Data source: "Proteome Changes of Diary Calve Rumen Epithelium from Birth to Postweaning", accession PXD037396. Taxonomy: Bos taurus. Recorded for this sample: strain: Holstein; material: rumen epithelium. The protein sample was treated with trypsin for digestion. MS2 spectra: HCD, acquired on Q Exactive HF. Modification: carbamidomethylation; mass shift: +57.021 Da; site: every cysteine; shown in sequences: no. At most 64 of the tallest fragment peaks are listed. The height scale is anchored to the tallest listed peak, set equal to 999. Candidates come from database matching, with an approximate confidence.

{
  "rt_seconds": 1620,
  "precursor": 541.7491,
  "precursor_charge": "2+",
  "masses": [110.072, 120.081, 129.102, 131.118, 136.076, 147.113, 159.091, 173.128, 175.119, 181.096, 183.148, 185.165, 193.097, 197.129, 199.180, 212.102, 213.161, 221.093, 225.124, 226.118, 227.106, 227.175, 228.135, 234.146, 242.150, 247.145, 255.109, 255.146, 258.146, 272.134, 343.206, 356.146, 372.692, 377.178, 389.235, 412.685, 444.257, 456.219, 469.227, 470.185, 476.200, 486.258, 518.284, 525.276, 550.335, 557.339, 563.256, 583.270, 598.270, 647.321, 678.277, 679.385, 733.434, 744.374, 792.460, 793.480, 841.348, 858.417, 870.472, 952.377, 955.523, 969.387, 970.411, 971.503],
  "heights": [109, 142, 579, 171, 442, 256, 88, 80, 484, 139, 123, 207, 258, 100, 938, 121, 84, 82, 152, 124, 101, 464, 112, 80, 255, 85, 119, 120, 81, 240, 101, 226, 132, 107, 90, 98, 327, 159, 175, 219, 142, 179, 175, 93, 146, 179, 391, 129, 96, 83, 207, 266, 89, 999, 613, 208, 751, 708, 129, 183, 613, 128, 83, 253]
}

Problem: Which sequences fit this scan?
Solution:
  IQYDWSDR, 99%

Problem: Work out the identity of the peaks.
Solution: y1 at 175.119; y3 at 377.178; y4 at 563.256; y5 at 678.277; y6 at 841.348; b2 at 242.150; y2-H2O at 272.134; y7-NH3 at 952.377; y7-H2O^2 at 476.200; b2-NH3 at 225.124; immonium Y at 136.076; immonium W at 159.091

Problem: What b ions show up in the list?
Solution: b2.